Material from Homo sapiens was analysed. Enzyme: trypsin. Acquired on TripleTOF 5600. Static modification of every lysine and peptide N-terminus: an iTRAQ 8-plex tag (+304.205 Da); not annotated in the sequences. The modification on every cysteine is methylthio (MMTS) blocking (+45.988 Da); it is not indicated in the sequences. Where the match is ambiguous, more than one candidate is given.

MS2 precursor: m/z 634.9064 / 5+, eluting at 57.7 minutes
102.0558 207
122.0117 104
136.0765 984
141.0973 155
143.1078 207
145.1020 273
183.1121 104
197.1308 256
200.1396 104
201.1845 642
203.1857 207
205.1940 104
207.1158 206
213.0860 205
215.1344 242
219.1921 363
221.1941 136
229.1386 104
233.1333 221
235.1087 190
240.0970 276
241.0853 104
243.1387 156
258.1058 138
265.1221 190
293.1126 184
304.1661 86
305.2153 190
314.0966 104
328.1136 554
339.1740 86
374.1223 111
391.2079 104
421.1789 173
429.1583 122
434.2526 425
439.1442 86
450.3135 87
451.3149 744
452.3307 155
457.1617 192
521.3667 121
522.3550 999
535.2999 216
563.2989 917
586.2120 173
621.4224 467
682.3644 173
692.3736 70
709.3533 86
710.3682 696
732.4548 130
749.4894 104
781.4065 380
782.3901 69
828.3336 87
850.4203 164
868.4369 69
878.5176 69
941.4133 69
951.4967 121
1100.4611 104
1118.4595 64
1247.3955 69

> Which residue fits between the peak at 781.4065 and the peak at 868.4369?
Delta = 87.0304; match: serine (S) (residue mass 87.0320).

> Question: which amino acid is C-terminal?
The residue is lysine (K).

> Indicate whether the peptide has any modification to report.
No, there is none to report.

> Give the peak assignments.
y1 +K = 451.31, y2 +A = 522.36, y3 +V = 621.42, y4 +Q = 749.49, y5 +E = 878.52, b1 +E = 434.25, b2 +E = 563.30, b3 +F = 710.37, b4 +A = 781.41, b5 +S = 868.44, b7 +TC = 1118.46, y4-NH3 = 732.45, b5-H2O = 850.42, b7-H2O = 1100.46, a2 = 535.30, a3 = 682.36, int. PD = 213.09, int. AY = 235.11, int. EQ-H2O = 240.10, int. EQ = 258.11, int. YE = 293.11, int. PDD = 328.11, int. DEE = 374.12, immonium E = 102.06, immonium Y = 136.08

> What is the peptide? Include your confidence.
EEFASTCPDDEEIELAYEQVAK
Confidence in the match: very high

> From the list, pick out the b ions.
b1, b2, b3, b4, b5 and b7.

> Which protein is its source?
Chloride intracellular channel protein 1 (CLIC1, O00299), residues 217 to 238.

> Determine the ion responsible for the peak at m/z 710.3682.
Peak at m/z 710.3682, assigned b3: the first 3 residues (EEF), charge 1+.

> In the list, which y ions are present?
y1, y2, y3, y4 and y5.